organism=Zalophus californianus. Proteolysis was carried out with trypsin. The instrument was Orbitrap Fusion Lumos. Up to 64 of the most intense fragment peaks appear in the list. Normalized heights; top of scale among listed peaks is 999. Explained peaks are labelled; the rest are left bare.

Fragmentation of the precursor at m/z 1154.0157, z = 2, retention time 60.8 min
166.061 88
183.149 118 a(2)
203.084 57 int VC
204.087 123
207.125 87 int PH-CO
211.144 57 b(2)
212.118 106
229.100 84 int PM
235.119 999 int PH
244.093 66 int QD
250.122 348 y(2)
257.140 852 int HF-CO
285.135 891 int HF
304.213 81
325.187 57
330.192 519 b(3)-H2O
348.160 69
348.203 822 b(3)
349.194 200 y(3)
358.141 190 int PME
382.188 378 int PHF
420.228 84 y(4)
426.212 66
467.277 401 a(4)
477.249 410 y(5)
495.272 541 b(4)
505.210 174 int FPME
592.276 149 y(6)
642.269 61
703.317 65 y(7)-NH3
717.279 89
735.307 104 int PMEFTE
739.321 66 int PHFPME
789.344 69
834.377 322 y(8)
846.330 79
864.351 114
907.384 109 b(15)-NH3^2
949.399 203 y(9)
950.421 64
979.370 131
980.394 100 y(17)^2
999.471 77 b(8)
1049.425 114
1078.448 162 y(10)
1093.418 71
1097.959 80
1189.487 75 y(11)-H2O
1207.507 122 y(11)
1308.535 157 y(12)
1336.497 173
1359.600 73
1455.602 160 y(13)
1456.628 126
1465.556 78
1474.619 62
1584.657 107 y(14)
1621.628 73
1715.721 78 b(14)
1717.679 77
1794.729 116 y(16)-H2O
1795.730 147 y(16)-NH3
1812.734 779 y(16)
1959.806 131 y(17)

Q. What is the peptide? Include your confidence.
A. IPHFPMEFTEEDNQDGAVCK
Reliability: very strong
Also possible: n/a

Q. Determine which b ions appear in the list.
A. b2, b3, b4, b8 and b14.

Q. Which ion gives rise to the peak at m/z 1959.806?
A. The ion at m/z 1959.806 is y(17), corresponding to the last 17 residues (FPMEFTEEDNQDGAVCK), charge 1+.

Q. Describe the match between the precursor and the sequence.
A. The calculated m/z comes out at 1154.0065, for an error of +8.0 ppm.

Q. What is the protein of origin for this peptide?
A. Clusterin (CLU, A0A6J2DAG9), residues 262 to 281.